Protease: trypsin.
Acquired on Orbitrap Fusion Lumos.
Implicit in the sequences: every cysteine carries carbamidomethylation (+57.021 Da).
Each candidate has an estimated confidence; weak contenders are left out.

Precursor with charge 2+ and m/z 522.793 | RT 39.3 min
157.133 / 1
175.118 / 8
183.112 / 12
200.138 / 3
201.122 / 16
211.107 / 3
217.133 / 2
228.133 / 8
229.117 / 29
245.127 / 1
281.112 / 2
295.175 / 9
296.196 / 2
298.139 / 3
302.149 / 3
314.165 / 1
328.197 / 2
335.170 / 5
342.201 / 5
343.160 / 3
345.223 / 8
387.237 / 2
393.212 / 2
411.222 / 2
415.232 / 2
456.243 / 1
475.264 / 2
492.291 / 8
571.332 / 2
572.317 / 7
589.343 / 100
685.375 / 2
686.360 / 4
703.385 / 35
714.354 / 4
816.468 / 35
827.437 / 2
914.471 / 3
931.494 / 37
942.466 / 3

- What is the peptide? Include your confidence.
  IDLNPFGIR - high

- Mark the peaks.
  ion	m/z
y1	175.118
internal LN-CO	200.138
a2	201.122
b2-H2O	211.107
internal PF-CO	217.133
internal LN	228.133
b2	229.117
internal PF	245.127
y5(2+)	295.175
internal PFG	302.149
y3-NH3	328.197
b3	342.201
internal DLN	343.160
y3	345.223
internal PFGI	415.232
b4	456.243
y4-NH3	475.264
y4	492.291
y5-NH3	572.317
y5	589.343
y6-NH3	686.360
y6	703.385
y7	816.468
y8-NH3	914.471
y8	931.494

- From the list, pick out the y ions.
  y1, y3, y4, y5, y6, y7 and y8.